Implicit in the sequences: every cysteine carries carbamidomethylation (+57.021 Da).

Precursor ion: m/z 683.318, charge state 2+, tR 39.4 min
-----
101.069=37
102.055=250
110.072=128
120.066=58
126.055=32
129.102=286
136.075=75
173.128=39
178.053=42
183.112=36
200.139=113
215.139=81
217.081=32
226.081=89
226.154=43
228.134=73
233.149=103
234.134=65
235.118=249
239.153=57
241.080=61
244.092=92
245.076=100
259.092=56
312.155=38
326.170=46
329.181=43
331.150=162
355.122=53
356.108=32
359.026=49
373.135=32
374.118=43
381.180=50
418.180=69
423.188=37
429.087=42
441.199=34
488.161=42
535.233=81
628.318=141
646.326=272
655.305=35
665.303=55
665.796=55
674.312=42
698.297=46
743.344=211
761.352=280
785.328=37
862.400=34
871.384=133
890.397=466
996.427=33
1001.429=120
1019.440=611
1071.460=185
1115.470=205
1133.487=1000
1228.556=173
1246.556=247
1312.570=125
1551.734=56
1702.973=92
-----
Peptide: HPNSPLDEENLT, 99%
Chemical formula: C57H88N16O23; Theoretical neutral mass: 1364.6208 Da; Bond coverage: 8 of 11; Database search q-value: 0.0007; Protein: Alpha-1-antichymotrypsin (SERPINA3, P01011); Precursor neutral mass: 1364.621 Da; Residues whose order the peaks leave open: N3-L6
Matched peaks: {"y_1 +T": 120.066, "y_2 +L": 233.149, "y_11": 1228.556, "b_2 +HP": 235.118, "b_6": 646.326, "b_7 +D": 761.352, "b_7++": 381.180, "b_8 +E": 890.397, "b_9 +E": 1019.440, "b_10 +N": 1133.487, "b_11 +L": 1246.556, "y_1-H2O": 102.055, "y_2-H2O": 215.139, "y_3-H2O": 329.181, "b_3-H2O": 331.150, "b_4-H2O": 418.180, "b_6-H2O": 628.318, "b_7-H2O": 743.344, "b_9-H2O": 1001.429, "b_10-H2O": 1115.470, "a_8": 862.400, "prec-H2O++": 674.312, "internal NL-CO": 200.139, "internal DE-CO": 217.081, "internal EN-H2O": 226.081, "internal NL": 228.134, "internal EE-H2O": 241.080, "internal EN": 244.092, "internal DE": 245.076, "internal EE": 259.092, "internal PLD": 326.170, "internal EEN-H2O": 355.122, "internal DEE-H2O": 356.108, "internal EEN": 373.135, "internal DEE": 374.118, "internal DEEN": 488.161, "internal PLDEEN": 698.297, "imm. H": 110.072}

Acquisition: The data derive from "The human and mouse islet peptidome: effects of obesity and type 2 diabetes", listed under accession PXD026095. The study's record names Homo sapiens and Mus musculus. The peptides were not produced by a protease digestion step. For these measurements the instrument was Q Exactive.